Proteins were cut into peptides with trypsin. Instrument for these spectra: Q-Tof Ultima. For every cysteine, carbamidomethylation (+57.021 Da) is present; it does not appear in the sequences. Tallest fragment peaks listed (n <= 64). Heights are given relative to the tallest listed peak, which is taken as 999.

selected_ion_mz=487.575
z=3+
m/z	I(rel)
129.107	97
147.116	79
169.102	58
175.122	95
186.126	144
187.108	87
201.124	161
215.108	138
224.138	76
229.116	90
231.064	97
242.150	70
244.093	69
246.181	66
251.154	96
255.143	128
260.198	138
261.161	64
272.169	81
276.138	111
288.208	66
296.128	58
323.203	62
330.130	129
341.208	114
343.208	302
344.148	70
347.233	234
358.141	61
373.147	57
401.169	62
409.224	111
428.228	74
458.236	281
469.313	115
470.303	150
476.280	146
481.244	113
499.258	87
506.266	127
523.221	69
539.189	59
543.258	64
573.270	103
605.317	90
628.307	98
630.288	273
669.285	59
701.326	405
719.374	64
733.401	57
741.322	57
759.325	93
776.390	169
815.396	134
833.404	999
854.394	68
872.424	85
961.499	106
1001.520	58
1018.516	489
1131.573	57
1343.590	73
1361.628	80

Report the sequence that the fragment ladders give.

At charge 3+, a precursor m/z of 487.575 gives a neutral mass of 1459.703 Da.

y ladder as read from the C-terminus, with water plus a proton (19.018) as the base:
y1 147.116: +128.098 = K
y2 260.198: +113.082 = L/I
y3 347.233: +87.035 = S
y4 476.280: +129.047 = E
y5 605.317: +129.037 = E
y6 719.374: +114.057 = N
y7 776.390: +57.016 = G
y8 833.404: +57.014 = G
y9 961.499: +128.095 = K
y10 1018.516: +57.017 = G
The last y ion falls 442.19 short of MH+, which corresponds to an unread stretch

b series, N-terminal residue first, counted from a proton (1.007):
b2 215.108: +214.101 = possibly D + V (order not shown)
b3 330.130: +115.022 = D

The complement of y 1018.516 lies 113.07 from b 330.130: L/I

Combined: [214.101]DLGKGGNEESLK. These steps give only the mass of each gap. Each L may be isoleucine.

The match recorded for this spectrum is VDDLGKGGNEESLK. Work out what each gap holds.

Gap 214.101 -> VD (214.095)
The peptide's calculated mass is 1459.715 Da.

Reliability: 99%
Fragment matches: 833.40 = y(8), 1018.52 = y(10), 701.33 = y(6)-H2O, 347.23 = y(3), 776.39 = y(7), 201.12 = int SL, 476.28 = y(4), 186.13 = int GK, 260.20 = y(2), 215.11 = b(2), 815.40 = y(8)-H2O, 330.13 = b(3), 481.24 = y(9) 2+, 961.50 = y(9), 628.31 = b(6), 231.06 = int DD, 759.33 = y(7)-NH3, 229.12 = int DL, 605.32 = y(5), 187.11 = a(2), 1361.63 = y(13), 147.12 = y(1), 1343.59 = y(13)-H2O, 344.15 = int DDL, 244.09 = int NE, 719.37 = y(6), 401.17 = int DDLG, 358.14 = int GGNE, 1001.52 = y(10)-NH3, 1131.57 = y(11)